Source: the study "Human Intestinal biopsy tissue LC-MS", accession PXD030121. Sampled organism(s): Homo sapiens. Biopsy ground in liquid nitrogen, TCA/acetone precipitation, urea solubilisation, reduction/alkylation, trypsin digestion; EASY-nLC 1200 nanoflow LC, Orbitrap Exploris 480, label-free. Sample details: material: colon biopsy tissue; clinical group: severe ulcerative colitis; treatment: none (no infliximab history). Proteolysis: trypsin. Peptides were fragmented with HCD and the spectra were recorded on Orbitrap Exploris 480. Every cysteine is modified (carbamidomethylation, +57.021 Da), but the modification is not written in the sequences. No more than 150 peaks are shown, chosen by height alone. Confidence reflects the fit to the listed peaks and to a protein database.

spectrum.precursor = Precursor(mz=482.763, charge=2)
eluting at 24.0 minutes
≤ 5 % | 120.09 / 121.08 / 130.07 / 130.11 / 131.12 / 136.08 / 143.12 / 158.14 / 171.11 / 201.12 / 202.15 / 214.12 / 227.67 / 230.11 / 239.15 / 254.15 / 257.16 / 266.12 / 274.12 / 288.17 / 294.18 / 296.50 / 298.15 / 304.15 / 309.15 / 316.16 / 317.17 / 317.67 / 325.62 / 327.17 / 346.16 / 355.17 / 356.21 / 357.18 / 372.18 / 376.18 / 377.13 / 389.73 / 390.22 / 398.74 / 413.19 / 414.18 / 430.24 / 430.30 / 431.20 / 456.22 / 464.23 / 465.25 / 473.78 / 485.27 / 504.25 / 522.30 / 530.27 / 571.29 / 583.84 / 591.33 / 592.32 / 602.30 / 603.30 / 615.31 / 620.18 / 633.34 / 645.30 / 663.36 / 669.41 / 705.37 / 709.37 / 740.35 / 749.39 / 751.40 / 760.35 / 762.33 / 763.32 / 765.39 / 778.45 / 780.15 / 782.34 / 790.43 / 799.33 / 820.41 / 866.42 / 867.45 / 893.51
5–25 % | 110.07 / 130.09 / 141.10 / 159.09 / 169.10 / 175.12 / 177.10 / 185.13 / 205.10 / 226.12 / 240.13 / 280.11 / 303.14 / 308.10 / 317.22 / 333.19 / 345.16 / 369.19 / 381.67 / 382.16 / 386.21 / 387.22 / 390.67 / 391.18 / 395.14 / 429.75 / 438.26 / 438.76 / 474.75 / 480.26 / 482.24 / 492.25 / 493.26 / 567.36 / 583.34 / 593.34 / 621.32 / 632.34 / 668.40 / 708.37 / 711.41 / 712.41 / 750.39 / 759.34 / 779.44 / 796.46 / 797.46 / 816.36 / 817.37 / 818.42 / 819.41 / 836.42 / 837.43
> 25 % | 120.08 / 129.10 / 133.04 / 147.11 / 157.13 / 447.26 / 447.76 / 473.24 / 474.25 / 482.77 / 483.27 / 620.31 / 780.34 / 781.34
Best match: KQDIFWK 99%
PTMs: none | Formula: C47H69N11O11 | Monoisotopic mass: 963.5178 Da | Protein match: Tight junction protein ZO-3 (TJP3, O95049) | Protein positions: 462-468 | Residues whose order the peaks leave open: none
Fragment matches: y1 at 147.11 | y2 at 333.19 | y3 at 480.26 | y4 at 593.34 | y5 at 708.37 | y6 at 836.42 | b2 at 257.16 | b3 at 372.18 | b4 at 485.27 | b5 at 632.34 | b6 at 818.42 | y1-H2O at 129.10 | y1-NH3 at 130.09 | y2-NH3 at 316.16 | y6-NH3 at 819.41 | b2-H2O at 239.15 | b2-NH3 at 240.13 | b3-NH3 at 355.17 | b5-NH3 at 615.31 | imm. F at 120.08 | imm. W at 159.09 | imm. F+i at 121.08 | y1-H2O+i at 130.11 | b5+i at 633.34 | y5+i at 709.37 | y6-NH3+i at 820.41 | y6+i at 837.43